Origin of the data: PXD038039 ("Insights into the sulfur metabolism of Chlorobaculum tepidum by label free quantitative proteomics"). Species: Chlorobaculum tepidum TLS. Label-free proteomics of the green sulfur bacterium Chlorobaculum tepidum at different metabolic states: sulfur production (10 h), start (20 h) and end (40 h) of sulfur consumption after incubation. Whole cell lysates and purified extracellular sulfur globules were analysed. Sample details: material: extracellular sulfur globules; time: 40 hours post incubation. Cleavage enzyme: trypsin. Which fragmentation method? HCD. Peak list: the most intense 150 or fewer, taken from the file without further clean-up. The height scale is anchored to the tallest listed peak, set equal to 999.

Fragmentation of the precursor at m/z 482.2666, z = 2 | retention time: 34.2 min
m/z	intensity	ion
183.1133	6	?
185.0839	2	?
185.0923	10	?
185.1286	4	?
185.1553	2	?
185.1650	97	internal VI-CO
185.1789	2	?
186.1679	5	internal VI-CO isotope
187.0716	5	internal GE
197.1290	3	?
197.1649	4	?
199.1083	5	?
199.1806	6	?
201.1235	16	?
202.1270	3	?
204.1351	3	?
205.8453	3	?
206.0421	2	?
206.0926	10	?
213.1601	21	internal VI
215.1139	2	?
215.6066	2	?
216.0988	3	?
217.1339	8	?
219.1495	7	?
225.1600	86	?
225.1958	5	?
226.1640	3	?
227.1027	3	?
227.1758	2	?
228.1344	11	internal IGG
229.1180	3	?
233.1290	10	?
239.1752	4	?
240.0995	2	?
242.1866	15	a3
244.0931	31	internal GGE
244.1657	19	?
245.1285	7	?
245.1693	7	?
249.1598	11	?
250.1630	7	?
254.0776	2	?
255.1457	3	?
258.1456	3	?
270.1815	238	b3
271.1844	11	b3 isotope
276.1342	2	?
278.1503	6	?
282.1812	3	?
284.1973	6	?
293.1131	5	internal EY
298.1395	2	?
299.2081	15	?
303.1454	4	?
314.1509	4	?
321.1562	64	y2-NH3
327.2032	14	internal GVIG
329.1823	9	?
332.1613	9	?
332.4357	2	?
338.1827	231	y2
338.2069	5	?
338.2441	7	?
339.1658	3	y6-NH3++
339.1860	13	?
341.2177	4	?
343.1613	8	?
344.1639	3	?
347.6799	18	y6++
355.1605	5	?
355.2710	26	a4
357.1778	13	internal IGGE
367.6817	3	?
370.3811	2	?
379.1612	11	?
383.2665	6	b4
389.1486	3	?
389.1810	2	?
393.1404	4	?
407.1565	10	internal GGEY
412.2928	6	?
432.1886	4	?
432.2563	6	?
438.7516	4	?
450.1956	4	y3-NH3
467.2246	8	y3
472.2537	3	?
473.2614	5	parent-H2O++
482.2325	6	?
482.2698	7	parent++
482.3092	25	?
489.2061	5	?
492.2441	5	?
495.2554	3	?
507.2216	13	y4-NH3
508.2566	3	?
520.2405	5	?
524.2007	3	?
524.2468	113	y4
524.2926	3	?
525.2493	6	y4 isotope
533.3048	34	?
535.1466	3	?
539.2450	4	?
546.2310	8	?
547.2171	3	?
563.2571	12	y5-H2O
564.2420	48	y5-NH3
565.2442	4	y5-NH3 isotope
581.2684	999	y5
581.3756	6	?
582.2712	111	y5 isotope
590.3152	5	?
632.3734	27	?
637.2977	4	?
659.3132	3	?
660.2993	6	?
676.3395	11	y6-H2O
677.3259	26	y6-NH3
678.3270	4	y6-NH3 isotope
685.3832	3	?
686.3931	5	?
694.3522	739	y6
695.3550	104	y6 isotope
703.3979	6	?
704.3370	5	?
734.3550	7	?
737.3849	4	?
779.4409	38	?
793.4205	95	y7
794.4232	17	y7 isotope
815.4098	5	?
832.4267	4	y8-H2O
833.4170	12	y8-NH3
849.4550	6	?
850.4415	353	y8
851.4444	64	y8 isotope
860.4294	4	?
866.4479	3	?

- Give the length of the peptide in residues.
  9 amino acid residues.

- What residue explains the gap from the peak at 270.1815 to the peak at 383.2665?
  The gap equals 113.0850 and corresponds to leucine or isoleucine (L/I), which has a residue mass of 113.0841.

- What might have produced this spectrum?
  1) LGVIGGEYR | firm

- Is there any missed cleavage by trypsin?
  Zero missed sites.

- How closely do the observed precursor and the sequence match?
  We calculate m/z 482.2665, so the error is +0.1 ppm.